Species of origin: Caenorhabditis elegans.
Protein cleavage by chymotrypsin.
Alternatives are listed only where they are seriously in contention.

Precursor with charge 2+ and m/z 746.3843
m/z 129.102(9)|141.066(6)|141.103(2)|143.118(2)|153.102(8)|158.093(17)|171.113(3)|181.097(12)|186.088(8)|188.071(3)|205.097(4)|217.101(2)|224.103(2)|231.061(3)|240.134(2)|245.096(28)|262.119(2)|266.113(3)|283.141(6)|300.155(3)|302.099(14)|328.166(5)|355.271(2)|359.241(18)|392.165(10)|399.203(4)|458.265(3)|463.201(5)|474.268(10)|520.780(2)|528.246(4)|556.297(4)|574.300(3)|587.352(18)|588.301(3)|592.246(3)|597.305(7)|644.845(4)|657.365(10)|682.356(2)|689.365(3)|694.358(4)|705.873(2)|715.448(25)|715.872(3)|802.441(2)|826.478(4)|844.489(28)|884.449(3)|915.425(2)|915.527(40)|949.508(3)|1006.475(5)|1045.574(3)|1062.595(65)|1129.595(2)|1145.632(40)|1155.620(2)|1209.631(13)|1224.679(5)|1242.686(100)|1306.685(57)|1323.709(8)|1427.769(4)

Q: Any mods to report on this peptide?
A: Yep: oxidation on M4.

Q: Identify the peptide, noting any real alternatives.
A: NAPM(+15.99)FAEKIDRAL
Certainty: 0.99

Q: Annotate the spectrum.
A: [(158.093, "a2"), (186.088, "b2"), (217.101, "internal PM(+15.99)-CO"), (245.096, "internal PM(+15.99)"), (266.113, "b3-NH3"), (283.141, "b3"), (359.241, "y3"), (392.165, "internal PM(+15.99)F"), (458.265, "y8^2"), (463.201, "internal APM(+15.99)F"), (474.268, "y4"), (587.352, "y5"), (592.246, "internal PM(+15.99)FAE"), (644.845, "y11-H2O^2"), (657.365, "y12-CH4SO^2"), (689.365, "y12^2"), (715.448, "y6"), (826.478, "y7-H2O"), (844.489, "y7"), (915.527, "y8"), (1045.574, "y9-NH3"), (1062.595, "y9"), (1145.632, "y10-CH4SO"), (1209.631, "y10"), (1242.686, "y11-CH4SO"), (1306.685, "y11")]

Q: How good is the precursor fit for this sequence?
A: theoretical_mz=746.3849; error=-0.7 ppm.

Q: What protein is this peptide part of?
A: Annexin (nex-1, G5EEA8), residues 15 to 27.

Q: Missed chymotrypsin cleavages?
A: 1 in total, after F5.